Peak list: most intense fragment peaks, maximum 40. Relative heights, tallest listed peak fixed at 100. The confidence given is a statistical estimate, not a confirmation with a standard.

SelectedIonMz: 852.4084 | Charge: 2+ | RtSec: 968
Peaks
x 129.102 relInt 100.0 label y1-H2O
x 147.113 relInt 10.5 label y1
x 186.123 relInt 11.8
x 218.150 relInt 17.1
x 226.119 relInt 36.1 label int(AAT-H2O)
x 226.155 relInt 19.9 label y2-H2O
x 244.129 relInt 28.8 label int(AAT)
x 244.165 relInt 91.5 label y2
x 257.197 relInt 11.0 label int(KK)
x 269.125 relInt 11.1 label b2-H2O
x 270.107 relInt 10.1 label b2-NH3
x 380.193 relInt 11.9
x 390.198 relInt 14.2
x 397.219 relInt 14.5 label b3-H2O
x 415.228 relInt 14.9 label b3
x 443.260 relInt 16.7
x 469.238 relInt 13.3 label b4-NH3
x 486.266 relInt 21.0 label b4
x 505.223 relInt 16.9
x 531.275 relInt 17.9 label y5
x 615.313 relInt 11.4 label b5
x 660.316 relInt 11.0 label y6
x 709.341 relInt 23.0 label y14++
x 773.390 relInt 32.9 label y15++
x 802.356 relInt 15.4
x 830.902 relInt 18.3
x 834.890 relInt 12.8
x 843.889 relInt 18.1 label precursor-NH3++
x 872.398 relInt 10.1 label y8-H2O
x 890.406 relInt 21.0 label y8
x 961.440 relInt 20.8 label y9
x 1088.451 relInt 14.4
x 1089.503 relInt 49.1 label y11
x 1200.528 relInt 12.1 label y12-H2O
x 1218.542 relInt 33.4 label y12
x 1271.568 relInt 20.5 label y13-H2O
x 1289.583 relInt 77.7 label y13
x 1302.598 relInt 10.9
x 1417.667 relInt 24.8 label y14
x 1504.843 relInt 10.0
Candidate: (+43.01)-DKKAEGAATEEEGTPK - 0.99
Modifications: carbamylation on the N-terminus
Calculated mass: 1702.8010 Da
Precursor mass error: +0.7 ppm
Share of listed intensity explained: 82%
Taxon: Homo sapiens
Residues whose order the peaks leave open: G6-A7, T9-E10, E12-T14

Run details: Species sampled: Homo sapiens. Conditions of this sample: clinical group: histologically normal; time: fetal; material: testis; extract: basic reversed-phase peptide fractionation; method: basic reversed-phase fractionation, LTQ Orbitrap Elite; fraction: 19. Digest: trypsin. Fragmentation by HCD.